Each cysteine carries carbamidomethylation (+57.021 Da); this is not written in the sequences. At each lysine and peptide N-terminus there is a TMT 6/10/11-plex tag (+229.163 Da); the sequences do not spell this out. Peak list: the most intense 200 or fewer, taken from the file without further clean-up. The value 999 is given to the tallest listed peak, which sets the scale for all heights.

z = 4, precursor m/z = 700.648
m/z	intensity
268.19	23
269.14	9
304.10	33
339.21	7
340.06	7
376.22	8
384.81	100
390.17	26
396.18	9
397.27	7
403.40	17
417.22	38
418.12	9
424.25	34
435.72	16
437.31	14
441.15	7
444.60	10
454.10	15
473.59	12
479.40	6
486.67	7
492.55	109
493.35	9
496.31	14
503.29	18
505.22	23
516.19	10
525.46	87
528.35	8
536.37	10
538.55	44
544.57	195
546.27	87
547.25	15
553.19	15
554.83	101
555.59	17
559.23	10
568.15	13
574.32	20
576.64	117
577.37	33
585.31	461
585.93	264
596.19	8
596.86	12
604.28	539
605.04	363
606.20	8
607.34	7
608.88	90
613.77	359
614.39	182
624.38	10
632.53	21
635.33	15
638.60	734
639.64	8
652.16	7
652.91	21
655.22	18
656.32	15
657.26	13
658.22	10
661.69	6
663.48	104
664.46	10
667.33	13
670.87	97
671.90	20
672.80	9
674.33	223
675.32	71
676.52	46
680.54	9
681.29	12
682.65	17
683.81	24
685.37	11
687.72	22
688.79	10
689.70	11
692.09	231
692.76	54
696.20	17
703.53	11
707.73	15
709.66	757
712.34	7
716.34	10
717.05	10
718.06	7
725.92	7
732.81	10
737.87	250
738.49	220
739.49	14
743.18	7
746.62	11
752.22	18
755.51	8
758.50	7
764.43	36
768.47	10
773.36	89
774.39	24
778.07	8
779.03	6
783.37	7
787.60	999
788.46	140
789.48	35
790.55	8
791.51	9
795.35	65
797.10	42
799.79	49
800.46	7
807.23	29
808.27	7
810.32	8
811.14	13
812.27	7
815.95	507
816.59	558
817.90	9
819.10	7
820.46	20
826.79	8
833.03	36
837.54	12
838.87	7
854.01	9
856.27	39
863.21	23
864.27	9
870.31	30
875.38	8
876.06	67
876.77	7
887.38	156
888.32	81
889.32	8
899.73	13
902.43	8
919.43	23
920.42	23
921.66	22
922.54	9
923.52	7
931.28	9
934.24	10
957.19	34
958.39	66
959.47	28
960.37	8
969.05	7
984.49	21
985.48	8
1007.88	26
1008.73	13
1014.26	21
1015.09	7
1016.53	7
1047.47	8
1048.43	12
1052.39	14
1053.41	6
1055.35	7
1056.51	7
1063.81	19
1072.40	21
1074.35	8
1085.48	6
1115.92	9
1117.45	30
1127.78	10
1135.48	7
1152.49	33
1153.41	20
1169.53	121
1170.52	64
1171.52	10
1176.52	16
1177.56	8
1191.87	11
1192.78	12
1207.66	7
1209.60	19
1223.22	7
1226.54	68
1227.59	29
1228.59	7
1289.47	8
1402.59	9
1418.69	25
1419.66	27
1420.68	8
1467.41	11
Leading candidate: RLPGDIQVVPIGVGPNANVQELER - very strong, 99%
Cleavages seen: 17 of 23
From protein: von Willebrand factor (VWF, P04275)
Organism: Homo sapiens
Neutral mass: 2798.563 Da
Matched peaks: 304.10 y(2), 417.22 y(3), 546.27 y(4), 674.33 y(5), 773.36 y(6), 887.38 y(7), 958.39 y(8), 1072.40 y(9), 1169.53 y(10), 585.31 y(10)^2, 1226.54 y(11), 613.77 y(11)^2, 663.48 y(12)^2, 692.09 y(13)^2, 797.10 y(15)^2, 384.81 b(5)^2, 505.22 b(7)^2, 554.83 b(8)^2, 604.28 b(9)^2, 652.91 b(10)^2, 709.66 b(11)^2, 737.87 b(12)^2, 787.60 b(13)^2, 815.95 b(14)^2, 957.19 b(17)^2, 1014.26 b(18)^2, 1152.49 y(10)-NH3, 418.12 y(3) iso1, 547.25 y(4) iso1, 675.32 y(5) iso1, 774.39 y(6) iso1, 888.32 y(7) iso1, 959.47 y(8) iso1, 1153.41 y(10)-NH3 iso1, 1170.52 y(10) iso1, 1227.59 y(11) iso1

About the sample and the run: The sample under study is from Homo sapiens. The sample was digested using trypsin. Mass spectrometer: Orbitrap Fusion. Fragmentation method: CID. Fragment tolerance: 0.5 m/z.